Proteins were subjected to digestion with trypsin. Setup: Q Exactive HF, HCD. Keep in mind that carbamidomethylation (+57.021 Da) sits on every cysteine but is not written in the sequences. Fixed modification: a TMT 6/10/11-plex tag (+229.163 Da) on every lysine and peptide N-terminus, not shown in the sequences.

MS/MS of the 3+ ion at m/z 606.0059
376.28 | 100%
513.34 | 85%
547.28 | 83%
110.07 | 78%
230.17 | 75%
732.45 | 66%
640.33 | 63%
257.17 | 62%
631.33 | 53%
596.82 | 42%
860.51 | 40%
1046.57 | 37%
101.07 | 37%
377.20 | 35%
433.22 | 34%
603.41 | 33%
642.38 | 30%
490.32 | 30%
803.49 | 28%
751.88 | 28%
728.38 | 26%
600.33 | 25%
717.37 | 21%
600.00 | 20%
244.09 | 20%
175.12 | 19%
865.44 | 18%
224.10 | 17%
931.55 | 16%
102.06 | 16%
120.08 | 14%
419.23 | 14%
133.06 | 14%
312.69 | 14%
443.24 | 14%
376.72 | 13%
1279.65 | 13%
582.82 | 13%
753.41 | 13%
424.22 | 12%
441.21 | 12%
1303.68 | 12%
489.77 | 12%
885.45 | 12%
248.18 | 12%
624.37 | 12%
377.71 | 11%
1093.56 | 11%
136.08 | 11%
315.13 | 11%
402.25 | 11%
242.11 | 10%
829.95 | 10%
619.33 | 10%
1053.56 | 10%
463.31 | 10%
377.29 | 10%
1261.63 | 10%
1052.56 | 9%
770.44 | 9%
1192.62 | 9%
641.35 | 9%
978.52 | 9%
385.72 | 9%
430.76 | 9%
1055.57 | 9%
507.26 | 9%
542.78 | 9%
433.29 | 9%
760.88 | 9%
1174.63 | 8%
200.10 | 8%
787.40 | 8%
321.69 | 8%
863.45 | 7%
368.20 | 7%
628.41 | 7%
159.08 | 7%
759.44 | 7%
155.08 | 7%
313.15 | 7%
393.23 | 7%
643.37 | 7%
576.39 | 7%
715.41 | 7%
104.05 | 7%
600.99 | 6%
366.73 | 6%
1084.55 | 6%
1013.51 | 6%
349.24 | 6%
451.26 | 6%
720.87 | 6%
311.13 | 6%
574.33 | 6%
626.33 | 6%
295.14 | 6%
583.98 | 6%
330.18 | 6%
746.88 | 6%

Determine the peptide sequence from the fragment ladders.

The precursor appears at m/z 606.0059 with charge 3+; its neutral mass is 1814.996 Da.

Starting from water plus a proton (19.018), the y series reads from the C-terminus:
y1 376.28: +357.26 = K(+229.16)
y2 513.34: +137.06 = H
y3 642.38: +129.04 = E
y4 770.44: +128.06 = Q
y5 885.45: +115.01 = D
y ion 1013.51: +128.06 = tentatively Q, or A + G, order unknown
y ion 1084.55: +71.04 = A
From the final y ion to the whole peptide (MH+): 731.45 = residues left unassigned

b series (read from the N-terminus; start 1.007, a proton):
b2 490.32: +489.31 = tentatively F + L/I, after taking off the terminal +229.16, order unknown
b3 603.41: +113.09 = L/I
b4 732.45: +129.04 = E
b5 803.49: +71.04 = A
b6 860.51: +57.02 = G
b7 931.55: +71.04 = A
b8 1046.57: +115.02 = D
b9 1174.63: +128.06 = Q
b10 1303.68: +129.05 = E
Difference between MH+ less water and the last b ion: 494.31 = tentatively H + K(+229.16), order unknown

The steps fix (489.31 Da)LEAGADQEHK, where a mass stands for residues that they leave open. I and L are not distinguished.

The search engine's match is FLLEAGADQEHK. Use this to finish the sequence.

489.31 Da is [+229.1629]-FL, whose residues add up to 489.315.
Calculated mass 1814.993 Da; observed 1814.996 Da.

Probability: 99%
Annotated peaks:
376.28,y1
513.34,y2
110.07,H immonium
230.17,intact tag
732.45,b4
257.17,y2++
860.51,b6
1046.57,b8
101.07,Q immonium
603.41,b3
642.38,y3
490.32,b2
803.49,b5
600.33,p-NH3+++
600.00,p-H2O+++
244.09,int DQ
931.55,b7
102.06,E immonium
120.08,F immonium
312.69,y3-H2O++
443.24,y5++
376.72,y4-H2O++
753.41,y4-NH3
1303.68,b10
885.45,y5
624.37,y3-H2O
315.13,int ADQ
770.44,y4
385.72,y4++
507.26,y7++
542.78,y8++
1174.63,b9
200.10,int AGA
321.69,y3++
1084.55,y8
1013.51,y7
349.24,a1
720.87,b11++